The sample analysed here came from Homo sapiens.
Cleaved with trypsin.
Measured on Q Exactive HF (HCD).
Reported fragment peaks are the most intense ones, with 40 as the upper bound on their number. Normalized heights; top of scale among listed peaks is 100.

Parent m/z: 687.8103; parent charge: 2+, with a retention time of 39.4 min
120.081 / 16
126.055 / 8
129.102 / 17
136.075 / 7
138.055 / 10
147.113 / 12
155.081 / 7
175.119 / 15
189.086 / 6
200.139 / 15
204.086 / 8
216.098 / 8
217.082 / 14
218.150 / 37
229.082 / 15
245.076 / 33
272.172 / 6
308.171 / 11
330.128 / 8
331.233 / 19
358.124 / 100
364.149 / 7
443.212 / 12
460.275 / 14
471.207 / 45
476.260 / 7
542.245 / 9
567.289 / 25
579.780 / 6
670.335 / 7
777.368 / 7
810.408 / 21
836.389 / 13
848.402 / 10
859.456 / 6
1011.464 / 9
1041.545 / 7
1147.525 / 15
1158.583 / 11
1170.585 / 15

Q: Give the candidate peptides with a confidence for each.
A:
* SEFYANEAC[Carbamidomethyl]KR: 99%

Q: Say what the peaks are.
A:
120.081 → imm(F)
136.075 → imm(Y)
175.119 → y1
189.086 → a2
217.082 → b2
364.149 → b3
777.368 → y6
848.402 → y7
1011.464 → y8

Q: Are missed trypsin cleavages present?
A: n = 1; after K10.

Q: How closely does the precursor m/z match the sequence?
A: Computed m/z 687.8090, giving +1.9 ppm error.